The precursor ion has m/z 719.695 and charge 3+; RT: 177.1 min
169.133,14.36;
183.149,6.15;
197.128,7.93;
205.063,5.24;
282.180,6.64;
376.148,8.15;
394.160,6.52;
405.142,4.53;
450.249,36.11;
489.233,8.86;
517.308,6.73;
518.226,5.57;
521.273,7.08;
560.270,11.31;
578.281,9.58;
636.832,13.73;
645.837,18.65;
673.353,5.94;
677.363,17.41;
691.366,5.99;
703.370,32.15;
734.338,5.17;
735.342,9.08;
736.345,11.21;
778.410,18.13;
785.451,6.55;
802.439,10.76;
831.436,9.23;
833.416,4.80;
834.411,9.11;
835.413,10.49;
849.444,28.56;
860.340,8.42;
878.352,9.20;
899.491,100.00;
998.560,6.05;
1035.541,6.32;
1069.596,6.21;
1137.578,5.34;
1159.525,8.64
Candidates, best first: {"GM[Oxidation]EALDTGSPIAVPVGEATLGR": "high, 90%"}
Calculated mass: 2156.0783 Da
Ions assigned: 517.308 is y5, 703.370 is y7, 802.439 is y8, 899.491 is y9, 450.249 is y9^2, 998.560 is y10, 1069.596 is y11, 205.063 is b2, 405.142 is b4, 518.226 is b5, 878.352 is b9, 1159.525 is b12, 860.340 is b9-H2O, 169.133 is int(VP-CO), 197.128 is int(VP), 282.180 is int(PIA)

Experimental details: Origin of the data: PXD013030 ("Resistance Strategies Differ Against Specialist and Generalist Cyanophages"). Sample conditions: organism: Synechococcus; treatment: cyanophage infection. enzyme=trypsin. Spectra were recorded on Q Exactive using HCD fragmentation.